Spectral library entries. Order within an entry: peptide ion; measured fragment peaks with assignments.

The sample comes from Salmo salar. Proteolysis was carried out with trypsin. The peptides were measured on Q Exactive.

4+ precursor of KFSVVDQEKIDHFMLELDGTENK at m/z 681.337
714.370/100.0;
582.319/85.8;
548.267/85.5 y5;
214.118/72.9;
210.025/68.1;
776.377/63.4 y7;
663.294/60.8 y6;
213.086/58.8;
905.422/45.5 y8;
261.155/44.5 y2;
631.853/43.5;
201.123/43.1;
645.359/42.3;
1035.536/42.0;
1018.503/40.3 y9;
667.366/39.1;
1149.558/35.3;
705.354/35.3 b12-NH3++;
684.401/33.0;
787.398/30.7 b13++;
1001.515/28.1;
966.478/27.6;
866.404/27.3;
733.395/26.5;
476.247/26.4 b12+++;
884.421/26.3;
1062.556/26.1;
1298.637/26.1;
747.489/26.0;
1015.478/25.9 y17-NH3++;
171.112/25.1;
187.107/25.1;
700.369/24.3;
933.460/23.2 b8;
465.267/23.1;
903.942/22.9;
416.741/22.5;
159.113/22.4;
546.797/22.2;
1161.634/22.2;
879.466/22.0;
532.270/21.8;
756.389/21.5;
951.455/21.5 y16-NH3++;
472.323/21.4;
345.159/21.3;
316.165/21.0;
832.469/21.0;
755.375/21.0;
231.149/20.8;
226.119/20.1;
676.364/19.8 b6;
175.118/19.5;
199.144/19.2;
235.107/19.1;
530.262/18.3;
312.154/12.3;
360.155/12.2;
659.832/12.1;
1131.537/11.7 y10-H2O;
518.273/11.5;
390.198/11.5 y3;
853.419/11.4;
887.430/11.4
Posterior probability: 99%

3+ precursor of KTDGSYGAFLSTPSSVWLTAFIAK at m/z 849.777
227.175/100.0;
949.544/98.5 y8;
927.415/85.5 b9;
199.181/84.3;
780.357/78.9 b8;
650.388/69.4 y6;
893.460/59.9;
1319.740/57.8 y12;
892.459/54.4;
210.025/52.5;
159.091/50.3 imm(W);
763.466/48.4 y7;
1006.551/47.3;
1005.552/42.1;
1040.503/39.7 b10;
184.073/39.7;
219.114/39.0;
1268.657/38.4;
254.114/38.1;
692.366/31.9;
1470.734/31.6;
1267.660/27.7;
1003.517/26.7;
1339.678/26.0;
1074.552/25.9;
1228.599/25.1 b12;
1110.553/23.8;
218.150/15.4 y2;
478.304/15.0 y4;
909.411/15.0 b9-H2O;
549.338/14.9 y5;
709.316/14.8 b7;
236.102/14.5;
1202.640/14.2;
1135.649/13.7 y10;
278.153/13.6;
1154.617/13.6;
1338.698/13.5;
433.242/13.5 int LTAF;
1152.598/13.4;
320.161/13.4 int TAF;
747.371/12.2;
526.270/11.9;
856.997/11.8;
462.272/11.7;
804.412/11.5;
301.151/11.1;
821.429/11.1;
431.204/11.0;
317.130/10.9;
1251.631/10.9;
753.393/10.8;
660.875/10.8;
353.181/10.6;
298.212/10.5;
375.204/10.4;
803.423/10.0;
447.190/9.8;
333.155/9.7;
343.197/9.6;
734.356/9.5;
1095.540/9.5;
1210.576/9.4 b12-H2O;
649.348/9.2
Posterior probability: 99%

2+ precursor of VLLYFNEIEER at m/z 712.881
213.160/100.0 b2;
937.430/79.0;
185.165/77.8 a2;
1100.498/72.8;
675.330/57.0 y5;
790.355/55.7;
1099.506/47.6 y8;
936.439/40.9 y7;
1213.579/39.6;
249.159/35.0;
955.460/32.1;
1212.589/29.4 y9;
304.161/28.0 y2;
175.119/27.5 y1;
546.288/24.3 y4;
210.025/22.8;
326.243/22.7 b3;
789.373/22.5 y6;
197.129/18.4;
582.321/15.3;
458.307/13.6;
785.356/13.6;
1077.492/13.4;
773.332/12.0;
1305.604/11.2;
283.144/11.2 int YF-CO;
1092.518/10.7;
533.211/10.5;
767.376/9.3;
772.357/8.9;
1190.573/8.9;
657.321/8.8 y5-H2O;
346.182/8.8;
311.139/8.4 int YF;
962.462/8.0;
433.201/5.1 y3;
919.416/4.9 y7-NH3;
391.162/4.8 int FNE;
876.461/4.6;
573.330/4.4;
622.298/4.4;
667.368/3.7;
475.223/3.6;
465.769/3.6;
586.267/3.0;
457.217/2.8
Posterior probability: 90%

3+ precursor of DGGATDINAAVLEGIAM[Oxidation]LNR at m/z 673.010
774.427/100.0;
604.323/82.4;
903.471/53.0;
533.286/41.7;
1016.553/33.3;
230.077/30.7 b3;
184.073/27.5;
886.383/26.4 b10;
210.025/21.9;
402.245/21.6 y3;
985.461/20.3 b11;
178.053/20.2;
175.119/18.9 y1;
243.134/15.6;
289.161/14.2 y2;
726.431/13.9 y7-CH4SO;
717.399/13.4;
1116.618/13.4;
301.114/13.3 b4;
868.383/12.9 b10-H2O;
1115.617/10.8;
815.353/10.1 b9;
300.157/10.1 int LEG;
272.135/6.3 y2-NH3;
173.055/6.0 b2;
242.150/5.7 int AAV;
630.278/5.6 b7;
712.260/5.3;
744.316/5.2 b8;
499.177/5.2 b6-H2O;
612.268/5.2 b7-H2O;
797.341/5.2 b9-H2O;
967.445/4.8 b11-H2O;
517.184/4.7 b6;
481.169/4.5;
282.151/4.4;
1947.353/4.3;
851.363/4.2;
171.112/4.1;
497.236/4.0;
384.154/4.0 b5-H2O;
919.473/3.8 y8;
516.255/3.7;
629.302/3.6;
414.195/3.5 int DINA;
353.181/3.4;
408.175/3.2;
322.994/2.9;
361.191/2.8;
417.881/2.7;
452.259/2.4
Posterior probability: 90%